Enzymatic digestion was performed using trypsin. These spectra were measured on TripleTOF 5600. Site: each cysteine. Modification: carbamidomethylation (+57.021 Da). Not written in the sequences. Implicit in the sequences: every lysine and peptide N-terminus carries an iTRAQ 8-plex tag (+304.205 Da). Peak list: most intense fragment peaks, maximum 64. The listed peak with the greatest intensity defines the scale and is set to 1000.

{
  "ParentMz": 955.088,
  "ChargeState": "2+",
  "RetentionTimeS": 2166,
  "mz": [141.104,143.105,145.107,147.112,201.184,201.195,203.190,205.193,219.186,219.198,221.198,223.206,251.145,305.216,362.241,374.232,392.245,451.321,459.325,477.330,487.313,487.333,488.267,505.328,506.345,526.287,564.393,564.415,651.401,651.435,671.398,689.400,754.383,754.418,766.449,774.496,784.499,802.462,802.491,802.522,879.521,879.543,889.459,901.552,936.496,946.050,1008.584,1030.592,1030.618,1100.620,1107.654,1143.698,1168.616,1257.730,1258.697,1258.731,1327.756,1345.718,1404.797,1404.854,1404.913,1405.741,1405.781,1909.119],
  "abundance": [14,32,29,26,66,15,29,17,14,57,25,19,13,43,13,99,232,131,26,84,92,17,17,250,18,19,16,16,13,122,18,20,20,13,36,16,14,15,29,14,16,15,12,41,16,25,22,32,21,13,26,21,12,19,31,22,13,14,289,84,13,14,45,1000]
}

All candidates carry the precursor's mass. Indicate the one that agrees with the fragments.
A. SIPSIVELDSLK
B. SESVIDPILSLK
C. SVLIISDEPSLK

A fits best. Matches (b and y ions) = 15 for A, 5 for B and 5 for C.

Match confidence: 99%
Explained peaks: 505.328 [b2] | 392.245 [b1] | 451.321 [y1] | 651.435 [y3] | 487.313 [b2-18] | 477.330 [a2] | 901.552 [b6] | 766.449 [y4] | 802.491 [b5] | 1107.654 [y7] | 1258.731 [b9] | 1008.584 [y6] | 1030.618 [b7] | 1143.698 [b8] | 689.400 [b4] | 526.287 [int(PSIVE)] | 671.398 [b4-18] | 774.496 [a5] | 564.393 [y2] | 879.543 [y5] | 784.499 [b5-18] | 1327.756 [b10-18]